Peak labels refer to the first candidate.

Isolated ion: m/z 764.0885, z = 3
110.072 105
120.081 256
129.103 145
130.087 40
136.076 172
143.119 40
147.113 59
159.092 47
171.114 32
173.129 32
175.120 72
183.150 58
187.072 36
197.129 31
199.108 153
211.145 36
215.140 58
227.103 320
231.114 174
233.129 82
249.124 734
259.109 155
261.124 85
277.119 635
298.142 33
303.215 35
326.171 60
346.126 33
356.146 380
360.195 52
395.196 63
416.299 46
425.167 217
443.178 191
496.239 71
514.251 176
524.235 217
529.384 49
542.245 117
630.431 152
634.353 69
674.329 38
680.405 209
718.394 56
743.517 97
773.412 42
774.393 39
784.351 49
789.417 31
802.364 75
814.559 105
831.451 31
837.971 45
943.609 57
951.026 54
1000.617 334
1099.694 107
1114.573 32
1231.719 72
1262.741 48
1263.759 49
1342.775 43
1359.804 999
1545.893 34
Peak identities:
- imm. F, 120.081
- y1-H2O, 129.103
- y1-NH3, 130.087
- imm. Y, 136.076
- y1, 147.113
- internal-IP-CO, 183.150
- internal-GE, 187.072
- internal-VP, 197.129
- internal-PE-CO, 199.108
- internal-IP, 211.145
- internal-LT, 215.140
- internal-PE, 227.103
- internal-PY-CO, 233.129
- a2, 249.124
- b2-H2O, 259.109
- internal-PY, 261.124
- b2, 277.119
- y2, 303.215
- internal-EES, 346.126
- internal-PEE, 356.146
- internal-VPY, 360.195
- y3, 416.299
- internal-PEES, 443.178
- y4, 529.384
- internal-PEESV, 542.245
- y5, 630.431
- y17+++, 634.353
- y12++, 680.405
- y6, 743.517
- y7, 814.559
- y15++, 837.971
- y17++, 951.026
- y9, 1000.617
- y10, 1099.694
- y11, 1262.741
- y12-NH3, 1342.775
- y12, 1359.804
- y14, 1545.893
Interpretation: EFIPEESVPYVGEALTILRK, probable, 90%
Modifications: none; Elemental formula: C106H168N24O32; Bonds covered: 15 of 19; Residues the ladder does not order: E1-F2, P4-E5, S7-V8, G12-E13

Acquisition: The digestion used trypsin. Fragmented using HCD.